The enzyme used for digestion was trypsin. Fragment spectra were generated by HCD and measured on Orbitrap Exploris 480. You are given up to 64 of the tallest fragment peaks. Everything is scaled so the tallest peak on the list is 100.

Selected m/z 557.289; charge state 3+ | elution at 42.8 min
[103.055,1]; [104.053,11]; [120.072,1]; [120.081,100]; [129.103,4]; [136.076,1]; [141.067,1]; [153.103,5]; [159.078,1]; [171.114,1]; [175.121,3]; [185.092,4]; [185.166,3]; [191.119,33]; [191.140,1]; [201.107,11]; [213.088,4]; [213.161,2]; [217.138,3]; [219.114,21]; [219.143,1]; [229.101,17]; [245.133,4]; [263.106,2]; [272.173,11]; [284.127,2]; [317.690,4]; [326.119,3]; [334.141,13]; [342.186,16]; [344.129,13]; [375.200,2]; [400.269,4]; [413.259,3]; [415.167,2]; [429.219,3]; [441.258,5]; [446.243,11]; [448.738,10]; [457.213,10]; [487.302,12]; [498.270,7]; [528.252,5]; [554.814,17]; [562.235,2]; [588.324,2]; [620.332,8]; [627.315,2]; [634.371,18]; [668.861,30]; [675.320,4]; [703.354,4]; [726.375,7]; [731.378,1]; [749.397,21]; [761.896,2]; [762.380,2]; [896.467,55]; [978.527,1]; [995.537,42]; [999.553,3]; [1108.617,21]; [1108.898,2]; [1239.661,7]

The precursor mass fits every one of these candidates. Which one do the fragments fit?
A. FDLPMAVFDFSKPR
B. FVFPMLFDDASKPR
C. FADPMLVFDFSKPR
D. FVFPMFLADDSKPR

FADPMLVFDFSKPR (C). Totals of matched b and y ions: 15 for A, 5 for B, 23 for C and 5 for D.

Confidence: 0.99
Marked peaks: [(104.053, "imm M"), (120.081, "imm F"), (175.121, "y1"), (185.092, "internal-DP-CO"), (185.166, "internal-LV-CO"), (191.119, "a2"), (201.107, "internal-PM-CO"), (213.088, "internal-DP"), (213.161, "internal-LV"), (217.138, "internal-ML-CO"), (219.114, "b2"), (229.101, "internal-PM"), (245.133, "internal-ML"), (263.106, "internal-FD"), (272.173, "y2"), (284.127, "internal-ADP"), (317.690, "y5^2"), (334.141, "b3"), (342.186, "internal-PML"), (344.129, "internal-DPM"), (375.200, "y6^2"), (400.269, "y3"), (415.167, "internal-ADPM"), (441.258, "internal-PMLV"), (446.243, "y11^3"), (448.738, "y7^2"), (457.213, "internal-DPML"), (487.302, "y4"), (498.270, "y8^2"), (554.814, "y9^2"), (562.235, "b5"), (588.324, "internal-PMLVF"), (620.332, "y10^2"), (634.371, "y5"), (668.861, "y11^2"), (675.320, "b6"), (703.354, "internal-PMLVFD"), (726.375, "y12^2"), (749.397, "y6"), (761.896, "y13^2"), (896.467, "y7"), (995.537, "y8"), (1108.617, "y9"), (1239.661, "y10")]